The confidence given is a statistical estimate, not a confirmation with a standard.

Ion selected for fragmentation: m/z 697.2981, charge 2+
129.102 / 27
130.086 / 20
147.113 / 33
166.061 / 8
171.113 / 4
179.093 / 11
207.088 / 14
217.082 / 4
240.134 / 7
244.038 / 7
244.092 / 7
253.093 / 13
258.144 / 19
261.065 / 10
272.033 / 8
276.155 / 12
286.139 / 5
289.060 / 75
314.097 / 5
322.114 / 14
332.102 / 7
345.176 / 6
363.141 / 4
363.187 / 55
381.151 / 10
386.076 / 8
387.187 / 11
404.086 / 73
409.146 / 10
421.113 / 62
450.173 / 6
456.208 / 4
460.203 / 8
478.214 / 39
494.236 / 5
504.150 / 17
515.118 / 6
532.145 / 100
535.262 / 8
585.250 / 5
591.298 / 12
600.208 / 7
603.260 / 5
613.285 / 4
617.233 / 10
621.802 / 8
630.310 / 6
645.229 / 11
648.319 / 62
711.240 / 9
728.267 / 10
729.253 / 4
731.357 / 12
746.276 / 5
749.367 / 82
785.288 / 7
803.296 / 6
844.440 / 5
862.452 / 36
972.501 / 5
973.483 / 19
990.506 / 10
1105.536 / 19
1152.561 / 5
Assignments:
129.10  y_1-H2O
130.09  y_1-NH3
147.11  y_1
171.11  int GL
217.08  int SE
244.09  int DQ
253.09  int HD
258.14  y_2-H2O
261.07  a_2
276.16  y_2
286.14  int GLD
289.06  b_2
345.18  y_3-H2O
363.19  y_3
381.15  int HDQ
386.08  b_3-H2O
387.19  int TGLD
404.09  b_3
460.20  y_4-H2O
478.21  y_4
494.24  int HDQL
504.15  a_4
515.12  b_4-NH3
532.15  b_4
591.30  y_5
613.29  y_11-NH3(2+)
617.23  a_5
621.80  y_11(2+)
630.31  y_6-H2O
645.23  b_5
648.32  y_6
728.27  b_6-H2O
729.25  b_6-NH3
731.36  y_7-H2O
746.28  b_6
749.37  y_7
785.29  b_7-H2O
803.30  b_7
844.44  y_8-H2O
862.45  y_8
972.50  y_9-H2O
973.48  y_9-NH3
990.51  y_9
1105.54  y_10
Rank 1: C[+47.9847]HDQLTGLDSEK
Estimated confidence: 90%
Other candidates: none
Modified residues: trioxidation on C1
Calculated mass: 1392.5827 Da
Matched intensity: 81%
From protein: Kinesin-like protein KIF1C (KIF1C, O43896)
Measured neutral mass: 1392.582 Da
Residues whose order the peaks leave open: none

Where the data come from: In terms of species, the sample is from Homo sapiens. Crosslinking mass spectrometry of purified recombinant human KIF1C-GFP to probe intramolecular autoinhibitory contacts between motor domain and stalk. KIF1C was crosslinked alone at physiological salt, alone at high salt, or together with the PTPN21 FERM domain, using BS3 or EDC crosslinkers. Conditions of this sample: material: purified recombinant KIF1C-GFP with PTPN21 FERM domain; treatment: PTPN21 FERM domain; salt: 150 mM NaCl. Peptides were generated by digestion with trypsin. The instrument in this experiment was Orbitrap Fusion.